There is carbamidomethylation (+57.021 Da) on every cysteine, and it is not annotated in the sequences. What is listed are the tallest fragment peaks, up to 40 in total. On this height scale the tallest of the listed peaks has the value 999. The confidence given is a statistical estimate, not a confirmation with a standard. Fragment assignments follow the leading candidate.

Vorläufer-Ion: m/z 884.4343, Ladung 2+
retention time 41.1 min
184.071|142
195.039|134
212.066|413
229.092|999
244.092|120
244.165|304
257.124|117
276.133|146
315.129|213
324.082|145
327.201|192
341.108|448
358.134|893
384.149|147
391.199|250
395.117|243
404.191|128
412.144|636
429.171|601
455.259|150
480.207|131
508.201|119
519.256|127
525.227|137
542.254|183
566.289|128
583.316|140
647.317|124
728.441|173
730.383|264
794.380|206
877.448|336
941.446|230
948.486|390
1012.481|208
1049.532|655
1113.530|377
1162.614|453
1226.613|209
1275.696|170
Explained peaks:
229.09  b2
358.13  b3
1049.53  y9-CH4SO
412.14  b4-NH3
429.17  b4
1162.61  y10-CH4SO
341.11  b3-NH3
212.07  b2-NH3
948.49  y8-CH4SO
1113.53  y9
877.45  y7-CH4SO
244.17  y2
730.38  y6-CH4SO
391.20  y3
941.45  y7
315.13  internal-NEA
1226.61  y10
1012.48  y8
794.38  y6
327.20  y3-CH4SO
542.25  b5
1275.70  y11-CH4SO
455.26  y4-CH4SO
276.13  internal-FQ
583.32  y5-CH4SO
525.23  b5-NH3
404.19  internal-FQQ
519.26  y4
647.32  y5
244.09  internal-NE
257.12  internal-QQ
Interpretation: NNEALLTAFFQQM[+15.9949]PK
Posterior probability: 0.99
Other contenders: none close
Formula: C79H122N20O24S
Mass error: -6.8 ppm
Source protein: adenosine deaminase (Fjoh_3493, A5FE69)
Position in protein: 30-44
Neutral mass: 1766.854 Da
Order not fixed by the main ion series: P14-K15

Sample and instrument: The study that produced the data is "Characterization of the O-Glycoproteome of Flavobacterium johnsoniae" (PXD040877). Sample origin: Flavobacterium johnsoniae UW101. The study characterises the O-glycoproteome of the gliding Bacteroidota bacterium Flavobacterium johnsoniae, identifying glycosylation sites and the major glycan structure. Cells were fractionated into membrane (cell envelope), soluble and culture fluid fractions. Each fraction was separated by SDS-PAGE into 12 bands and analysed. Recorded for this sample: strain: UW101; material: soluble fraction; extract: SDS-PAGE gel bands, trypsin digest. Proteolysis: trypsin. MS instrument: Orbitrap Fusion Lumos.